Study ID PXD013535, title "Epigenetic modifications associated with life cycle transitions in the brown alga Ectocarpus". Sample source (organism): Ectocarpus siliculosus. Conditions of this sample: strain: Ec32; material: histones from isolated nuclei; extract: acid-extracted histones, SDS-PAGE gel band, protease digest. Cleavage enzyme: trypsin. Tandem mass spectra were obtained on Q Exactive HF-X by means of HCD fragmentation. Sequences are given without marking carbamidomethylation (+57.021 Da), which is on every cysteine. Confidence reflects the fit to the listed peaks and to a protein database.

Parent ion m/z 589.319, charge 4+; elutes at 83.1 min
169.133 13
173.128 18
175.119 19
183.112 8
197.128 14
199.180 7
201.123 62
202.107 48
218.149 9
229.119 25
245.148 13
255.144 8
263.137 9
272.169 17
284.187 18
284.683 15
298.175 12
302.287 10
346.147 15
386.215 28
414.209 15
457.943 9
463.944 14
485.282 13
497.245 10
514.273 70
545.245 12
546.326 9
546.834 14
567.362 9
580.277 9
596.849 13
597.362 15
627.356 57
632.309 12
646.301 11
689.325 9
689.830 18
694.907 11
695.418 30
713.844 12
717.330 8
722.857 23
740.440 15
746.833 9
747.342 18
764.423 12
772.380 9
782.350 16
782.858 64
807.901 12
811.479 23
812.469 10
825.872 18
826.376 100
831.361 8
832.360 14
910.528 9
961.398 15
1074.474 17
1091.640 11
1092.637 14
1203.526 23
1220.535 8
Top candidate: RAGEMTADEIEKLVAIIQNPR 0.99
Cleavages seen: 16 of 20
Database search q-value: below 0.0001
Organism: Ectocarpus siliculosus
Neutral mass: 2353.247 Da
Order taken from the database: R1-E4, K12-L13
Assignments:
  175.119 y(1)
  255.144 y(2)-17
  272.169 y(2)
  386.215 y(3)
  414.209 b(4)
  497.245 y(4)-17
  514.273 y(4)
  545.245 b(5)
  627.356 y(5)
  646.301 b(6)
  713.844 b(13)-18^2+
  717.330 b(7)
  722.857 b(13)^2+
  740.440 y(6)
  772.380 b(14)^2+
  807.901 b(15)^2+
  811.479 y(7)
  832.360 b(8)
  961.398 b(9)
  1074.474 b(10)
  1203.526 b(11)